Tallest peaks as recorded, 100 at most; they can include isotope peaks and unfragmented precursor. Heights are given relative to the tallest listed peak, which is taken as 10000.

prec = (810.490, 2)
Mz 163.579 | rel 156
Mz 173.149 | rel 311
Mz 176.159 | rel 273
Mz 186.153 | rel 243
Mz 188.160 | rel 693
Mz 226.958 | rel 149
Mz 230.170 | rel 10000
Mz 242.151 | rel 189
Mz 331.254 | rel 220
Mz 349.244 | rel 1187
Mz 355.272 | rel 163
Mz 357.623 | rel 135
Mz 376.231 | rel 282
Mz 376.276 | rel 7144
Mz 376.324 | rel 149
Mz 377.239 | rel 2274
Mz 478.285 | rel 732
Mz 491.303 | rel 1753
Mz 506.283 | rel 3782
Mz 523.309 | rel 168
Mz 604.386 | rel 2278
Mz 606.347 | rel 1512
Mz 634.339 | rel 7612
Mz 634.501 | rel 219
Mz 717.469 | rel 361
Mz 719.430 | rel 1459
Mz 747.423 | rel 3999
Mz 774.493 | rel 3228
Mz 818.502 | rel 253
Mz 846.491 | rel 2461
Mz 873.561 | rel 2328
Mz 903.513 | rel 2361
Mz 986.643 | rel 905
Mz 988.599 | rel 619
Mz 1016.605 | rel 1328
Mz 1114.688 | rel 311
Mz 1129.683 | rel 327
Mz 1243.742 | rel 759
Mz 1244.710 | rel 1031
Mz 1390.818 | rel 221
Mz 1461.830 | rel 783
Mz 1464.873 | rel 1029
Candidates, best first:
- [+229.1629]-FEQIVGILDK[+229.1629] - 0.99
Modifications: a TMT 6/10/11-plex tag on the N-terminus and a TMT 6/10/11-plex tag on K10
Calculated mass: 1618.9700 Da
Cleavages seen: 9 of 9
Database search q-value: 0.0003
Source protein: Ephrin type-A receptor 7 (EPHA7, Q15375)
Position in protein: 883-892
Protein's organism: Homo sapiens
Measured neutral mass: 1618.965 Da
Peak assignments: intact tag = 230.170; b3 = 634.339; y1 = 376.276; b4 = 747.423; b2 = 506.283; y5 = 774.493; b5 = 846.491; b6 = 903.513; y6 = 873.561; y3 = 604.386; b1 = 377.239; y2 = 491.303; a3 = 606.347; a4 = 719.430; b7 = 1016.605; a1 = 349.244; b9 = 1244.710; y7 = 986.643; y9 = 1243.742; a2 = 478.285; a7 = 988.599; y4 = 717.469; b8 = 1129.683; a5 = 818.502; int(QI) = 242.151

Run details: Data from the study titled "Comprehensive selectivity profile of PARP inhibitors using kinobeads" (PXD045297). Species of origin: Homo sapiens. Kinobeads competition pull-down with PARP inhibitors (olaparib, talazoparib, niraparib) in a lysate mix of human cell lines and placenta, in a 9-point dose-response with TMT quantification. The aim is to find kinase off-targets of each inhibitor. Sample conditions: material: lysate mix of HEK293, K-562, HepG2 cells and placenta; method: kinobeads pull-down, TMT labelled. Proteins were subjected to digestion with trypsin.